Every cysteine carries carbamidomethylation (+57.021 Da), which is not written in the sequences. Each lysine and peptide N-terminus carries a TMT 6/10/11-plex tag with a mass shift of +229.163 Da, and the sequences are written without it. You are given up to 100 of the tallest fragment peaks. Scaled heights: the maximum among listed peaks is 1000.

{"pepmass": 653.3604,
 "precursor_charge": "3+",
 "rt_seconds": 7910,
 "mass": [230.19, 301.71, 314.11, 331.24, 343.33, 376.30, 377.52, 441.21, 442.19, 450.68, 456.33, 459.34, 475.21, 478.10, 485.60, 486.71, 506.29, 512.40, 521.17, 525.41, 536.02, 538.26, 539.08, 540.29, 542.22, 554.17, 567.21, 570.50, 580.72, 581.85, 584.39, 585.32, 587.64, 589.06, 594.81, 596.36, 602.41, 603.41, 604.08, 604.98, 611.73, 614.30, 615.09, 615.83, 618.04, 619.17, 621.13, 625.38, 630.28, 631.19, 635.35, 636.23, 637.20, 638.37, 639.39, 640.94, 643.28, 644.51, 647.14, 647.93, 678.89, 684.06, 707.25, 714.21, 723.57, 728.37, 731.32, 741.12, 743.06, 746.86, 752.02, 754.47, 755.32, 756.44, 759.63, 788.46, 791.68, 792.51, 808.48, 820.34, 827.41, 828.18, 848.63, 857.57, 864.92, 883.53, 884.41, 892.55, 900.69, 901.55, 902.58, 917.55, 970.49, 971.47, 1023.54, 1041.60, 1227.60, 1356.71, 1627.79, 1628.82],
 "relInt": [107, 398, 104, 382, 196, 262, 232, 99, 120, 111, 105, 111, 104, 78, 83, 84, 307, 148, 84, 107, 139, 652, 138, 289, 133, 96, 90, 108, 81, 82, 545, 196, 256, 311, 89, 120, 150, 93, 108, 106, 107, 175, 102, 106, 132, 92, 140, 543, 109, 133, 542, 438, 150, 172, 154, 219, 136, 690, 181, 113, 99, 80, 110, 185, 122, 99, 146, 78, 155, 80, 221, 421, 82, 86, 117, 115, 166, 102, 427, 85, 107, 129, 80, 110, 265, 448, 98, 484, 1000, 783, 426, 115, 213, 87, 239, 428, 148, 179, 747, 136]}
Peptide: ILQAVESAWEGVDRR
Posterior probability: 0.99
Also possible: none
PTMs: only the fixed ones
Monoisotopic mass: 1957.0584 Da
Mass error: +0.5 ppm
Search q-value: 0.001
Source protein: Activating signal cointegrator 1 complex subunit 2 (ASCC2, Q9H1I8)
Location: 395-409
Termini: one end was not made by the enzyme
Order not fixed by the main ion series: A4-V5, S7-A8, G11-D13
Peak annotations: 331.24 = y2 +RR | 602.41 = y5 +GVD | 301.71 = y5 2+ | 731.32 = y6 +E | 917.55 = y7 +W | 459.34 = y7 2+ | 538.26 = y9 2+ +SA | 752.02 = y13 2+ | 808.48 = y14 2+ +L | 343.33 = b1 +I | 456.33 = b2 +L | 584.39 = b3 +Q | 754.47 = b5 +AV | 883.53 = b6 +E | 1041.60 = b8 +SA | 1227.60 = b9 +W | 614.30 = b9 2+ | 1356.71 = b10 +E | 1627.79 = b13 +GVD | 892.55 = b14 2+ +R | 638.37 = b4-NH3 | 1023.54 = b8-H2O | 512.40 = b8-H2O 2+ | 678.89 = b10 2+ or y12-H2O 2+ | 970.49 = b7 or y8-H2O | 755.32 = b5 isotope | 884.41 = b6 isotope | 1628.82 = b13 isotope

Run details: The sample originates from Homo sapiens. Sample details: fraction: 18. Digestion protease: trypsin. For these measurements the instrument was Orbitrap Fusion Lumos and fragmentation was done by CID. Fragment m/z values are accurate only to about 0.5.